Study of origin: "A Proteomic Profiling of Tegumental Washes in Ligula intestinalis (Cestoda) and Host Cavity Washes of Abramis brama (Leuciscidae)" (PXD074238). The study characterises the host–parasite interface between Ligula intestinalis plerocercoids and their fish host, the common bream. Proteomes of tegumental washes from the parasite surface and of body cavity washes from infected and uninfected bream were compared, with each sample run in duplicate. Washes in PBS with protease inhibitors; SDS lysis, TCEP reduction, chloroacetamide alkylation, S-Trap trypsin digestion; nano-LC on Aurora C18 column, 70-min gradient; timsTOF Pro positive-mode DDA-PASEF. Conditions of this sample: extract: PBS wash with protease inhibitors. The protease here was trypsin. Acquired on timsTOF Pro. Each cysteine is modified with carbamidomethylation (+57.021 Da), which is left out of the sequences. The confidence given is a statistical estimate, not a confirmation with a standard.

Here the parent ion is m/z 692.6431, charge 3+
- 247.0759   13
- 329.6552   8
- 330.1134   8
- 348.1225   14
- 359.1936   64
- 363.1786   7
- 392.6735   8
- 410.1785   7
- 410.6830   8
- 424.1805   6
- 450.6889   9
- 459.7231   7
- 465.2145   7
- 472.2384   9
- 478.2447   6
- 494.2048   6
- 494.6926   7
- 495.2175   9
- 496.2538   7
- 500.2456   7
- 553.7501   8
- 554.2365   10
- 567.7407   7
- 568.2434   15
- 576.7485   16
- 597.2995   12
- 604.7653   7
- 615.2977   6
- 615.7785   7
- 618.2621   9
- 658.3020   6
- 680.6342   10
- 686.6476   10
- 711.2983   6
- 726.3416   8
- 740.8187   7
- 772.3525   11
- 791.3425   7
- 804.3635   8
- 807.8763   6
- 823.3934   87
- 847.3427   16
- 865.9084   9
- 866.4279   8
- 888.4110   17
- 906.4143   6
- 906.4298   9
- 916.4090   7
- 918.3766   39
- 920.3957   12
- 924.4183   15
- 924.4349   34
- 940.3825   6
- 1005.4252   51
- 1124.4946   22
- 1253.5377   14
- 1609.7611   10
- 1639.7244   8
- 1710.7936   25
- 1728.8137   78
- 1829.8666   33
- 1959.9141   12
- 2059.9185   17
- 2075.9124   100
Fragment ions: y3 +PDK = 359.1936; y4 +H = 496.2538; y5 +T = 597.2995; y6 +E = 726.3416; y7 +P = 823.3934; y8 +T = 924.4349; y11++ +ASF = 615.2977; y15 = 1728.8137; y16 +T = 1829.8666; b2 +(+27.99)-SM = 247.0759; b3 +T = 348.1225; b7 = 847.3427; b7++ = 424.1805; b8 +A = 918.3766; b9 +S = 1005.4252; b10++ +F = 576.7485; b11 +T = 1253.5377; y4-H2O = 478.2447; y8-H2O = 906.4298; y14-NH3++ = 807.8763; y15-H2O = 1710.7936; b3-H2O = 330.1134; b8-H2O++ = 450.6889; b9-H2O++ = 494.2048; b10-H2O++ = 567.7407; b10-NH3++ = 568.2434; b11-H2O++ = 618.2621; p-H2O+++ = 686.6476; p = 2075.9124; int. PHQ = 363.1786; int. PHQHAS = 658.3020
Best match: (+27.99)-SMTPHQHASFTPETHPDK
Confidence: 85%
Modified residues: formylation on the N-terminus; Molecular formula: C89H130N26O30S; Calculated mass: 2074.9167 Da; Precursor error: -4.4 ppm; Matched intensity: 70%; Bonds covered: 11 of 17; Observed mass: 2074.907 Da; Order not fixed by the main ion series: S1-M2, P4-H7, P16-K18